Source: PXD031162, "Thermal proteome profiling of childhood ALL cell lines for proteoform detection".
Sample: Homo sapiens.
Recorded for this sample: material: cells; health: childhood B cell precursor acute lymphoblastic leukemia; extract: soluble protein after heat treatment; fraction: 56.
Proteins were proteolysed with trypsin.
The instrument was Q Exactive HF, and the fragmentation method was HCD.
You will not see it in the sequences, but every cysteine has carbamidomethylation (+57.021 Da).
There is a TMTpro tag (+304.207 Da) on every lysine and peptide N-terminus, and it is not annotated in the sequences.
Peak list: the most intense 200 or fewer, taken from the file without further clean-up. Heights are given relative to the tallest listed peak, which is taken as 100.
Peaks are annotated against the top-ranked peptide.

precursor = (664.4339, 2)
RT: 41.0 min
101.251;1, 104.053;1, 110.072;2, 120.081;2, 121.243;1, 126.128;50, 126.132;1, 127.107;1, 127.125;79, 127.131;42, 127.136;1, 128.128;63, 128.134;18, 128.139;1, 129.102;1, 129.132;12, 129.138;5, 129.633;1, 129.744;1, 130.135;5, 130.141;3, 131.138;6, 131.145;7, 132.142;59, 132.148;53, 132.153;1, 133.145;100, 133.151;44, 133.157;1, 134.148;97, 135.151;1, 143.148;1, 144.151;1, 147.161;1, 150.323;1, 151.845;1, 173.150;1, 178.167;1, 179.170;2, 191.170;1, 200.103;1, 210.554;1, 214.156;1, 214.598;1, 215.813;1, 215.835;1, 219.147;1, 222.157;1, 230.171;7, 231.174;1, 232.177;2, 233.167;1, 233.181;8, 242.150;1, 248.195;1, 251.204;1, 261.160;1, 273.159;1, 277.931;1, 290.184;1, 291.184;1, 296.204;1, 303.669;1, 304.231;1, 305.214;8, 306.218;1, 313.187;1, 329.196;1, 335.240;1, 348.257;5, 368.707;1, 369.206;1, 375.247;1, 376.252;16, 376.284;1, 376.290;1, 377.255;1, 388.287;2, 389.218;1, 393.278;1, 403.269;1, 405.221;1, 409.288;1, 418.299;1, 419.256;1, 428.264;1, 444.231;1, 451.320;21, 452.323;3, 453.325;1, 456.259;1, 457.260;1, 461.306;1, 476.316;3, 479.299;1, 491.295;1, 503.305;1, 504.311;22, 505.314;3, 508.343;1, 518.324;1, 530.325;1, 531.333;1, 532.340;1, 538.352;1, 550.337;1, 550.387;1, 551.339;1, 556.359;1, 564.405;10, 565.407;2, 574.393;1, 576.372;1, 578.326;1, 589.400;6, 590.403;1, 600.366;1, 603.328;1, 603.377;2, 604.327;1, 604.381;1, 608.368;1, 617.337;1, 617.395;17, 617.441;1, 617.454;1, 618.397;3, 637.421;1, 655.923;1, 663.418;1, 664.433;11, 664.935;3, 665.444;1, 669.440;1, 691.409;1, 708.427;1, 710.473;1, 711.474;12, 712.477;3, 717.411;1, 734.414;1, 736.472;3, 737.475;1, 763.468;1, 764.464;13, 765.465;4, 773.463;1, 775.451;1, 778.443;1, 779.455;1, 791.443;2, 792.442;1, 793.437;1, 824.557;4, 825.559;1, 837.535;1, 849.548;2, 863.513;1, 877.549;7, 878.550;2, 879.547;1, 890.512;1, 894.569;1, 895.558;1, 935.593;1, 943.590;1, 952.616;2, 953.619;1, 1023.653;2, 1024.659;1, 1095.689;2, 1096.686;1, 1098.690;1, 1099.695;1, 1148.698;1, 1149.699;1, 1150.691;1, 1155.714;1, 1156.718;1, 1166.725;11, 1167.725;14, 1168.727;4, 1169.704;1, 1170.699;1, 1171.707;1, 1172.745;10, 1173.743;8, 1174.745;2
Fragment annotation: 451.32 -> y1; 564.41 -> y2; 711.47 -> y3; 952.62 -> y6; 376.25 -> b1; 518.32 -> b3; 617.40 -> b4; 764.46 -> b5; 877.55 -> b6; 935.59 -> y6-NH3; 348.26 -> a1; 589.40 -> a4; 736.47 -> a5; 849.55 -> a6; 655.92 -> precursor-NH3++; 664.43 -> precursor++; 242.15 -> internal AAV; 389.22 -> internal AAVF; 120.08 -> immonium F; 305.21 -> tag ion; 126.13 -> reporter; 126.13 -> reporter; 127.13 -> reporter; 127.13 -> reporter; 127.14 -> reporter; 128.13 -> reporter; 128.13 -> reporter; 128.14 -> reporter; 129.13 -> reporter; 129.14 -> reporter; 130.14 -> reporter; 130.14 -> reporter; 131.14 -> reporter; 131.15 -> reporter; 132.14 -> reporter; 132.15 -> reporter; 132.15 -> reporter; 133.15 -> reporter; 133.15 -> reporter; 133.16 -> reporter; 134.15 -> reporter; 135.15 -> reporter; 306.22 -> tag ion isotope; 377.26 -> b1 isotope; 452.32 -> y1 isotope; 453.33 -> y1 2nd isotope; 565.41 -> y2 isotope; 590.40 -> a4 isotope; 618.40 -> b4 isotope; 664.94 -> precursor++ isotope; 712.48 -> y3 isotope; 737.48 -> a5 isotope; 765.47 -> b5 isotope; 878.55 -> b6 isotope; 879.55 -> b6 2nd isotope; 953.62 -> y6 isotope
Ranked matches:
1. AAAVFIK [40%]
Observed mass: 1326.853 Da